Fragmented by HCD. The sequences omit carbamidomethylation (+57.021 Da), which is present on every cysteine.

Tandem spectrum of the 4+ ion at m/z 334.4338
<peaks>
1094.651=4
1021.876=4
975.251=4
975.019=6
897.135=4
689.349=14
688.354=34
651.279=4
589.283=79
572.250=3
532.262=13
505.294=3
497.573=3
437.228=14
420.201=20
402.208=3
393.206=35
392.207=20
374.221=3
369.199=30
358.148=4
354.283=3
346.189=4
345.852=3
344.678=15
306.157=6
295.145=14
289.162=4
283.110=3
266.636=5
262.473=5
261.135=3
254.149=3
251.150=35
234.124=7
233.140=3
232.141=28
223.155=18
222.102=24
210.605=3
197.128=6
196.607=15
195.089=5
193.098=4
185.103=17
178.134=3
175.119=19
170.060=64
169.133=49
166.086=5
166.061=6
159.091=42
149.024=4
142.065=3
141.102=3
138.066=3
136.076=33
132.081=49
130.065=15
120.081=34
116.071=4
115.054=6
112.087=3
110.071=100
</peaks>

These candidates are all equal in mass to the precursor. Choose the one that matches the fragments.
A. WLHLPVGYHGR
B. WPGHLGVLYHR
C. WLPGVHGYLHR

Select A (WLHLPVGYHGR). Match counts for b and y ions: 14 for A, 1 for B and 2 for C.

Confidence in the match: 99%
Identified fragments: 110.071: imm. H, 112.087: imm. R-NH3, 136.076: imm. Y, 159.091: imm. W, 169.133: int. PV-CO, 175.119: y1, 185.103: y3++, 195.089: int. HG, 197.128: int. PV, 223.155: int. LH-CO, 232.141: y2, 251.150: int. LH, 254.149: int. PVG, 262.473: y7+++, 266.636: y4++, 295.145: y5++, 344.678: y6++, 345.852: y9+++, 346.189: y9+++ M+1, 358.148: int. GYH, 369.199: y3, 393.206: y7++, 437.228: b3, 532.262: y4, 589.283: y5, 688.354: y6